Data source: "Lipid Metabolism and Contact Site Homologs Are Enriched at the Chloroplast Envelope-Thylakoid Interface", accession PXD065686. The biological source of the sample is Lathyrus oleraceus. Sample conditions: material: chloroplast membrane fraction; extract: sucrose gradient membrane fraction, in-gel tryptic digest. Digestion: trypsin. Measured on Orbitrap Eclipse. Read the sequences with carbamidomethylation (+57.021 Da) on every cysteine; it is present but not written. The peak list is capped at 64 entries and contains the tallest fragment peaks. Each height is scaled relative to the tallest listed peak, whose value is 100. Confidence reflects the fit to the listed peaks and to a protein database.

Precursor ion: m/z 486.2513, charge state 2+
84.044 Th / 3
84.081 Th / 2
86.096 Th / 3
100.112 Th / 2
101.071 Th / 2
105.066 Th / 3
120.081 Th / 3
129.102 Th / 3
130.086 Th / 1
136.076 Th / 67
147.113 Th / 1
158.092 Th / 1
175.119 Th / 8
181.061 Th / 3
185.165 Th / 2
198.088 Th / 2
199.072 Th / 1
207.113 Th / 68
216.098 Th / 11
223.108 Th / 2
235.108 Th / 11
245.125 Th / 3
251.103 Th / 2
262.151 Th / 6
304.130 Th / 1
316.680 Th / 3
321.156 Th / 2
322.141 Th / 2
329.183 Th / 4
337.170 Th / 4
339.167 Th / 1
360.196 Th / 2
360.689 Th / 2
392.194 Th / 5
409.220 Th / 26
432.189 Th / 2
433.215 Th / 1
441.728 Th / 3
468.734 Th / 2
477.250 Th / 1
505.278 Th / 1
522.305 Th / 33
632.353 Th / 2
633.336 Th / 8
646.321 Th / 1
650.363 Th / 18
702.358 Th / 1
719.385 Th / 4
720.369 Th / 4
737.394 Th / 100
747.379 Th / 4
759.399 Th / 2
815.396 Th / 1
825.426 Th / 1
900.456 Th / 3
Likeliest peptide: AYSQIFSR
Posterior probability: 0.99
Alternative assignments: nothing close
Modifications: none | Precursor mass error: +0.8 ppm | Share of listed intensity explained: 91% | Cleavages seen: 7 of 7 | Organism: Pisum sativum | Order not fixed by the main ion series: none
Labelled peaks:
mz,ion
84.044,Q-NH3 immonium
86.096,L/I immonium
101.071,Q immonium
120.081,F immonium
136.076,Y immonium
158.092,y1-NH3
175.119,y1
198.088,int. SQ-H2O
207.113,a2
216.098,int. SQ
223.108,int. YS-CO
235.108,b2
245.125,y2-NH3
251.103,int. YS
262.151,y2
304.130,b3-H2O
316.680,y5-H2O(2+)
322.141,b3
329.183,int. SQI
360.196,y6-H2O(2+)
360.689,y6-NH3(2+)
392.194,y3-NH3
409.220,y3
432.189,b4-H2O
441.728,y7-H2O(2+)
477.250,p-H2O(2+)
505.278,y4-NH3
522.305,y4
632.353,y5-H2O
633.336,y5-NH3
650.363,y5
719.385,y6-H2O
720.369,y6-NH3
737.394,y6
900.456,y7